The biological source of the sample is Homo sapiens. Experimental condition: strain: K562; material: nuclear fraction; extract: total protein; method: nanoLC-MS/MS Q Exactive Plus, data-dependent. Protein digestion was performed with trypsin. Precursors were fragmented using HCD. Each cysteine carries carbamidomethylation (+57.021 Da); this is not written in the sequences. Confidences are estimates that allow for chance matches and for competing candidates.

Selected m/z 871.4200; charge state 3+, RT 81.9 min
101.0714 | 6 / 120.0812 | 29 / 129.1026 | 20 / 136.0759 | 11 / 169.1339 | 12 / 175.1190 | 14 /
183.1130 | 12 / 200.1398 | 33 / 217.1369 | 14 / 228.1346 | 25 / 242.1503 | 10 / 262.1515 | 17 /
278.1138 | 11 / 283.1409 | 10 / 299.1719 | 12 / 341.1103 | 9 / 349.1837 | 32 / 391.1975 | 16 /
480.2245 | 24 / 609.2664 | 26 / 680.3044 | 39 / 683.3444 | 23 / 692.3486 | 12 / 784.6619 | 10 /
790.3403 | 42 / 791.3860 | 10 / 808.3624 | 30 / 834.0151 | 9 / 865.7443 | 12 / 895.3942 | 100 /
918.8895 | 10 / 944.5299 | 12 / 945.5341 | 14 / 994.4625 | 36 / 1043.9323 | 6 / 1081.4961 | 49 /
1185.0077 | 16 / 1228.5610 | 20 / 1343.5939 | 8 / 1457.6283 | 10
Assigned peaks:
- 175.1190: y1 +R
- 262.1515: y2 +S
- 349.1837: y3 +S
- 480.2245: y4 +M
- 609.2664: y5 +E
- 680.3044: y6 +A
- 808.3624: y7 +Q
- 895.3942: y8 +S
- 994.4625: y9 +V
- 1081.4961: y10 +S
- 1228.5610: y11 +F
- 1343.5939: y12 +D
- 1457.6283: y13 +N
- 228.1346: b2 +QV
- 299.1719: b3 +A
- 692.3486: b14^2
- 683.3444: b14-H2O^2
- 101.0714: a1
- 200.1398: a2
- 120.0812: immonium F
Best match: QVASLKAANAAENDFSVSQAEMSSR with an M+1 precursor
Certainty: probable
Modified residues: none; Matched intensity: 67%; Source protein: ATP-binding cassette sub-family F member 1 (ABCF1, Q8NE71); Measured neutral mass: 2611.238 Da (M+1 peak)